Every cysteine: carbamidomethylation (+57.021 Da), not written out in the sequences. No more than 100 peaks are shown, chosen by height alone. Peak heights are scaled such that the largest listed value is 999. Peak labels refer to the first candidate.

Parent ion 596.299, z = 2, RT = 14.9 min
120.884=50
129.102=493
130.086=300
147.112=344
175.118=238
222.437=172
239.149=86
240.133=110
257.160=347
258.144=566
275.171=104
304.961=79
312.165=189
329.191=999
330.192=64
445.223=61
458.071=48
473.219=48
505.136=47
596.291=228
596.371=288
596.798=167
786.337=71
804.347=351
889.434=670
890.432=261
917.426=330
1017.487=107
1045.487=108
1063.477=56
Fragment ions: 147.112 is y1 +K, 275.171 is y2 +Q, 445.223 is b4, 804.347 is b7 +NMN, 917.426 is b8 +L, 1045.487 is b9 +Q, 129.102 is y1-H2O, 130.086 is y1-NH3, 257.160 is y2-H2O, 258.144 is y2-NH3, 786.337 is b7-H2O, 889.434 is a8, 1017.487 is a9, 473.219 is internal NMNL, 890.432 is a8+i
Shortlist: {"KNAMNMNLQK": "90%"}
Modifications: none; Formula: C48H86N16O15S2; Share of listed intensity explained: 60%; Bonds covered: 4 of 9; Protein match: Ciliary microtubule inner protein 4 (Cimip4, Q9D9J2); Protein positions: 242-251; Protein's organism: Mus musculus; Order not shown by the fragments: K1-M4, N5-N7

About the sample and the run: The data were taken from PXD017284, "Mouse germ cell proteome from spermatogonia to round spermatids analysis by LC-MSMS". The sample was obtained from Mus musculus. Protein digestion was performed with trypsin. MS instrument: Q Exactive HF | fragmentation: HCD.